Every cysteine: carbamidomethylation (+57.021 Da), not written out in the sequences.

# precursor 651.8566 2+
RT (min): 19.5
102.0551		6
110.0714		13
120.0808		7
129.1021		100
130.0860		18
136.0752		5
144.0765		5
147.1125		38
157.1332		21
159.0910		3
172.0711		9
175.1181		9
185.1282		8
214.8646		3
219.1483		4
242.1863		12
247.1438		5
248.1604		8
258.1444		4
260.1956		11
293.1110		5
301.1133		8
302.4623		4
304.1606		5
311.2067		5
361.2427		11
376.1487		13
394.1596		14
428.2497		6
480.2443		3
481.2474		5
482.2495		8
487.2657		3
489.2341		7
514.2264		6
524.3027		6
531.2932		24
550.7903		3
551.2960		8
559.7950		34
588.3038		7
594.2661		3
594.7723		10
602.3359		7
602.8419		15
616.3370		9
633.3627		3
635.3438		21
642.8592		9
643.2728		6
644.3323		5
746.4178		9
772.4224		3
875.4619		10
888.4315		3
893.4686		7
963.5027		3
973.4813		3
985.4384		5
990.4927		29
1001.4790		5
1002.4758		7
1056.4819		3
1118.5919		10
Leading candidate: ALKDESKPWTK - 99%
Mods: none | Molecular formula: C59H95N15O18 | Precursor error: +0.5 ppm | Protein: Receptor expression-enhancing protein (100123339, A0A7M7GBX9) | Position in protein: 14-24 | Residues the ladder does not order: S6-K7, P8-W9
Labelled peaks: 147.1125 = y1+ | 248.1604 = y2+ | 531.2932 = y4+ | 746.4178 = y6+ | 875.4619 = y7+ | 990.4927 = y8+ | 1118.5919 = y9+ | 559.7950 = y9++ | 616.3370 = y10++ | 185.1282 = b2+ | 428.2497 = b4+ | 772.4224 = b7+ | 129.1021 = y1-H2O+ | 130.0860 = y1-NH3+ | 550.7903 = y9-H2O++ | 157.1332 = a2+ | 102.0551 = Imm-E | 159.0910 = Imm-W

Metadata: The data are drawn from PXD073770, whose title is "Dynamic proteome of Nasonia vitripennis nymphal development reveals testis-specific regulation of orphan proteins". Sample origin: Nasonia vitripennis. Digestion was done with trypsin. Run on Q Exactive HF.